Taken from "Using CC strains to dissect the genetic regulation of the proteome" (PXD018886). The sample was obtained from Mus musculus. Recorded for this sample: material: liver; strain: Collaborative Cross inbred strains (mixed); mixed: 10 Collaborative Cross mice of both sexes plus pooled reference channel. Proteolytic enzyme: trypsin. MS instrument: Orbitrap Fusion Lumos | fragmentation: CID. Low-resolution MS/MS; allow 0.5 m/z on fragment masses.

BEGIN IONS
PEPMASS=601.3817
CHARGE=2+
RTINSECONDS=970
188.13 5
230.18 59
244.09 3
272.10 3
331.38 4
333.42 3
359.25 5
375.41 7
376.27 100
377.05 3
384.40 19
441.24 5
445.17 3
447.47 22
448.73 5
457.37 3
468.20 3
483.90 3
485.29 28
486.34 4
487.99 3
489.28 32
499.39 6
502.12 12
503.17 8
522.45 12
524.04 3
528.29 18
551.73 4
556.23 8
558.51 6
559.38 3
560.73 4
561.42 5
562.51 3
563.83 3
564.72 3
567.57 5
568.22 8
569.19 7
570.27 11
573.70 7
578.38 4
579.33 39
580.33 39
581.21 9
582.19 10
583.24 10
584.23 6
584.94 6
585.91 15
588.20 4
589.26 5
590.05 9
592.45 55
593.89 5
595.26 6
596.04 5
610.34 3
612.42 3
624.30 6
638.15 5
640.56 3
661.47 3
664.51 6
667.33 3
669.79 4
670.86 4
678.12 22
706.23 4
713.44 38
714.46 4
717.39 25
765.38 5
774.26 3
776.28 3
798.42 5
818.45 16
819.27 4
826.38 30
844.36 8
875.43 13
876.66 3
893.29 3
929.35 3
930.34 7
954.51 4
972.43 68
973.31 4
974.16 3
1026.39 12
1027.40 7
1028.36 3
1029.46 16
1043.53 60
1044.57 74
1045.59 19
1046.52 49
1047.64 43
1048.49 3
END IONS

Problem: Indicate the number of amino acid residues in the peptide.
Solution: The peptide has 7 residues.

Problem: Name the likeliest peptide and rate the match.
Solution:
- [+229.1629]-PGTDLLK[+229.1629]	90%

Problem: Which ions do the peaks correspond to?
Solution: 376.27 (y1), 384.40 (b2), 485.29 (b3), 486.34 (b3 isotope), 489.28 (y2), 582.19 (b4-H2O), 592.45 (parent-H2O 2+), 713.44 (b5), 714.46 (b5 isotope), 717.39 (y4), 818.45 (y5), 819.27 (y5 isotope), 826.38 (b6), 875.43 (y6)

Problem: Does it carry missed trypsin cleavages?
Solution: No, none.

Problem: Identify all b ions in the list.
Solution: b2, b3, b5 and b6.

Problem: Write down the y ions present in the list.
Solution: y1, y2, y4, y5 and y6.

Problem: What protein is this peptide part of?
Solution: Sphingosine-1-phosphate lyase 1 (Sgpl1, Q8R0X7), residues 2 to 8.